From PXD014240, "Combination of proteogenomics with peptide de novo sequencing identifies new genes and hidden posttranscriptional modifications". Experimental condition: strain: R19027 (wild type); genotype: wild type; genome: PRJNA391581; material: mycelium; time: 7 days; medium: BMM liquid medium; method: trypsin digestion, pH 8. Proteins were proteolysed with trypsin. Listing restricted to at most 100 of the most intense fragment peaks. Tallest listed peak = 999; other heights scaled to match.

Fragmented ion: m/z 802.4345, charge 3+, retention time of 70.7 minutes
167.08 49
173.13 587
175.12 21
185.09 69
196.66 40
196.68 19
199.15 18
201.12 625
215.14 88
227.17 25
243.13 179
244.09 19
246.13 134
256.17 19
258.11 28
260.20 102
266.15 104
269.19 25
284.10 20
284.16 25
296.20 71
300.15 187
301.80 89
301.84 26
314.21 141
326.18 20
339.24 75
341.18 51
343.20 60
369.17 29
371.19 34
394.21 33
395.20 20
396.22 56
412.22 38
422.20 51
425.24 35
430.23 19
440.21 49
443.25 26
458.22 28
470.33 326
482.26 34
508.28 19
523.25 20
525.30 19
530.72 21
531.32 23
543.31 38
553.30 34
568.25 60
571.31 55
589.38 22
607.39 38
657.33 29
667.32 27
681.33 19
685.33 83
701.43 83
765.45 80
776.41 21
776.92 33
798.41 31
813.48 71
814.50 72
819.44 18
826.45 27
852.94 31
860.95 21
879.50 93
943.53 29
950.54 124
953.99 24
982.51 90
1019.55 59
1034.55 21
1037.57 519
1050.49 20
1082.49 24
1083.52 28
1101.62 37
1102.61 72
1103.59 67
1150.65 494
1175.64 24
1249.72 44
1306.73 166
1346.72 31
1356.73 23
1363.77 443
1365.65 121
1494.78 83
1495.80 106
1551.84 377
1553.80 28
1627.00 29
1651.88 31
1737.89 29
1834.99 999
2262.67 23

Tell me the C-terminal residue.
Leucine or isoleucine, written L/I.

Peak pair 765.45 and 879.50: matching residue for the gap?
Taking the difference yields 114.05, in agreement with asparagine (N), residue mass 114.04.

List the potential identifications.
SLLEGAPSVGMGGVISANGTHPLKL
Confidence: 0.99

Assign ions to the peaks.
173.13: a2; 185.09: int PS; 201.12: b2; 215.14: int LE-CO; 227.17: int LL; 243.13: int LE; 258.11: int EGA; 260.20: y2; 266.15: int PSV-H2O; 284.16: int PSV; 296.20: b3-H2O; 300.15: int LEG; 314.21: b3; 339.24: int PLK; 341.18: int PSVG; 371.19: int LEGA; 425.24: b4-H2O; 443.25: b4; 470.33: y4; 482.26: b5-H2O; 543.31: a6; 553.30: b6-H2O; 571.31: b6; 607.39: y5; 765.45: y7; 776.41: y16²⁺; 860.95: y18-NH3²⁺; 879.50: y8; 950.54: y9; 1019.55: y10-H2O; 1037.57: y10; 1150.65: y11; 1249.72: y12; 1306.73: y13; 1346.72: y14-NH3; 1363.77: y14; 1551.84: y16; 1834.99: y19

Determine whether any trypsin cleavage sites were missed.
1 altogether: after K24.